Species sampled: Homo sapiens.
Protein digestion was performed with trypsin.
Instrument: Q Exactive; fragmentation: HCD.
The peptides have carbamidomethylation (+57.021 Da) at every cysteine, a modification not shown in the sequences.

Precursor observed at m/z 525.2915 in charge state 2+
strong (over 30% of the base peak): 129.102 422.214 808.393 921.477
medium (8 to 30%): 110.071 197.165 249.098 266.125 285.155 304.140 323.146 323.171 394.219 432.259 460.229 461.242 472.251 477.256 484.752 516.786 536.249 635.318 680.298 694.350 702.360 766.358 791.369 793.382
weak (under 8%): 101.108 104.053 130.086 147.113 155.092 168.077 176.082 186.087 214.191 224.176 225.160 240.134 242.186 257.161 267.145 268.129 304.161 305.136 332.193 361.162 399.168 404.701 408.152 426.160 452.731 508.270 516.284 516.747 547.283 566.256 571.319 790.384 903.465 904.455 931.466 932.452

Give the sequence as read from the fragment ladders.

Precursor (2+) at m/z 525.2915: neutral mass 1048.568 Da.

Take water plus a proton (19.018) as the start and read the y series from the C-terminus:
y1 147.113: +128.095 = K
y3 432.259: +285.146 = a gap, perhaps E + R, or V + W
y4 547.283: +115.024 = D
y5 694.350: +147.067 = F
y6 808.393: +114.043 = N
y7 921.477: +113.084 = L/I
Spacing between the final y ion and MH+: 128.10 = K

Here is the b series, read from the N-terminus and starting from a proton (1.007):
b2 242.186: +241.179 = a gap, perhaps K + L/I
b? 903.465: +661.279 = an unread stretch
Step from the last b ion to MH+ less water: 128.10 = K

These singly charged ions give only part of the sequence: KLNFD<gap 285.146>K. I and L are not distinguished.

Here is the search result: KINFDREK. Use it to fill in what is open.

285.146 = RE (calculated 285.144)
The whole peptide comes to 1048.567 Da, against 1048.568 measured.

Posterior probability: 99%
Peak identities: 101.11 is a1, 129.10 is y1-H2O, 130.09 is y1-NH3, 147.11 is y1, 214.19 is a2, 224.18 is b2-H2O, 225.16 is b2-NH3, 242.19 is b2, 404.70 is y6 2+, 432.26 is y3, 452.73 is y7-NH3 2+, 461.24 is y7 2+, 516.28 is precursor-H2O 2+, 547.28 is y4, 694.35 is y5, 790.38 is y6-H2O, 791.37 is y6-NH3, 808.39 is y6, 903.47 is b7, 904.46 is y7-NH3, 921.48 is y7